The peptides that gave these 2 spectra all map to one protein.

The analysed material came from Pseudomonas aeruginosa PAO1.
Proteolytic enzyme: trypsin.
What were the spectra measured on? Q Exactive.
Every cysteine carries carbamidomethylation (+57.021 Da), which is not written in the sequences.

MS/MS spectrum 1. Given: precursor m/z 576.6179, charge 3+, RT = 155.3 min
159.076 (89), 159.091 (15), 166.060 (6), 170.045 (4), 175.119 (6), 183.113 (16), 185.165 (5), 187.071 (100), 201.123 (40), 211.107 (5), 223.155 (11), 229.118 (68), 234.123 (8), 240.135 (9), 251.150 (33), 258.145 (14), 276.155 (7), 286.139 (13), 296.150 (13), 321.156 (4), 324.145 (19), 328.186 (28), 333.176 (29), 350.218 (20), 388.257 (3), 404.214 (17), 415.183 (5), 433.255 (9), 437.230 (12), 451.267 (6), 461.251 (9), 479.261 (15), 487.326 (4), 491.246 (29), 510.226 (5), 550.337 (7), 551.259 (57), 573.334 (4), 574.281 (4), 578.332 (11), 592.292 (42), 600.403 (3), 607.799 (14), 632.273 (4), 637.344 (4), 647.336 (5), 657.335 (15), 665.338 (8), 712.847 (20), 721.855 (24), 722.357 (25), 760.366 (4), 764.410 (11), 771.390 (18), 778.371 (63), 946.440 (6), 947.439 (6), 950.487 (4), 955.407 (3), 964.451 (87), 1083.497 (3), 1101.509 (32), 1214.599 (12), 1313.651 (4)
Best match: GEVEVLHWWTSAGEK
Conf.: high, 99%
Peaks accounted for: {"159.08": "a2", "159.09": "imm. W", "187.07": "b2", "201.12": "int(EV-CO)", "211.11": "int(EV-H2O)", "223.16": "int(LH-CO)", "229.12": "int(EV)", "251.15": "int(LH)", "258.15": "a3", "276.16": "y2", "286.14": "b3", "296.15": "int(HW-CO)", "324.15": "int(HW)", "328.19": "int(VEV)", "333.18": "y3", "350.22": "int(VLH)", "404.21": "y4", "415.18": "b4", "437.23": "int(LHW)", "479.26": "int(EVLH)", "491.25": "y5", "510.23": "int(HWW)", "551.26": "y9(2+)", "574.28": "y6-H2O", "592.29": "y6", "607.80": "y10(2+)", "657.34": "y11(2+)", "712.85": "y12-H2O(2+)", "721.86": "y12(2+)", "722.36": "y12(2+) isotope", "760.37": "y7-H2O", "771.39": "y13(2+)", "778.37": "y7", "946.44": "y8-H2O", "947.44": "y8-H2O isotope", "964.45": "y8", "1083.50": "y9-H2O", "1101.51": "y9", "1214.60": "y10", "1313.65": "y11"}

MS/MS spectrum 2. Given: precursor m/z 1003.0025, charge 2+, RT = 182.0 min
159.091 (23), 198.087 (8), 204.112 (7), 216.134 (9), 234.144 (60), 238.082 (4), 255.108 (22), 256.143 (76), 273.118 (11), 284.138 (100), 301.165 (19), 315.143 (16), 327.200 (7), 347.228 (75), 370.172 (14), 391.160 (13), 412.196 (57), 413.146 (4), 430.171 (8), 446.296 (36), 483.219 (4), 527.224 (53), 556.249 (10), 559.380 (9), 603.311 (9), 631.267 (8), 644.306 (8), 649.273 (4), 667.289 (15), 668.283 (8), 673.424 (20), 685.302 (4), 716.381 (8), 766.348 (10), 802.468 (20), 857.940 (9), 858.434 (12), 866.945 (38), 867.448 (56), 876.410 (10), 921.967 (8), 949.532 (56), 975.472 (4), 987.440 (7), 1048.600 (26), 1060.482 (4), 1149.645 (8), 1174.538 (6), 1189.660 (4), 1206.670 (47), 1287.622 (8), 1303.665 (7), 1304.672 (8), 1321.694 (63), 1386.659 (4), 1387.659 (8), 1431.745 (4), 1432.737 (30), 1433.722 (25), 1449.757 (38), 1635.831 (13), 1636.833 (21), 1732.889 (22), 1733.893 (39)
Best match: GSQPWQDGTVFENLVLSK
Conf.: high, 99%
Peaks accounted for: {"159.09": "imm. W", "216.13": "y2-H2O", "234.14": "y2", "255.11": "b3-H2O", "256.14": "int(PW-CO)", "273.12": "b3", "284.14": "int(PW)", "315.14": "int(WQ)", "327.20": "int(NLV)", "347.23": "y3", "370.17": "b4", "391.16": "int(FEN)", "412.20": "int(QPW)", "430.17": "int(WQD)", "446.30": "y4", "527.22": "int(PWQD)", "556.25": "b5", "559.38": "y5", "673.42": "y6", "716.38": "y13-H2O(2+)", "802.47": "y7", "857.94": "y15-H2O(2+)", "858.43": "y15-NH3(2+)", "866.95": "y15(2+)", "867.45": "y15(2+) isotope", "921.97": "y16-H2O(2+)", "949.53": "y8", "1048.60": "y9", "1149.65": "y10", "1206.67": "y11", "1304.67": "y12-NH3", "1321.69": "y12", "1431.75": "y13-H2O", "1432.74": "y13-NH3", "1449.76": "y13", "1635.83": "y14", "1636.83": "y14 isotope", "1732.89": "y15", "1733.89": "y15 isotope"}

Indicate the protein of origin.
Probable sugar-binding periplasmic protein (PA3190, Q9HZ48).

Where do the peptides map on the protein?
GEVEVLHWWTSAGEK (26-40), GSQPWQDGTVFENLVLSK (185-202).

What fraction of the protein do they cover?
The sequence coverage is 33 of 420 residues, equal to 8%.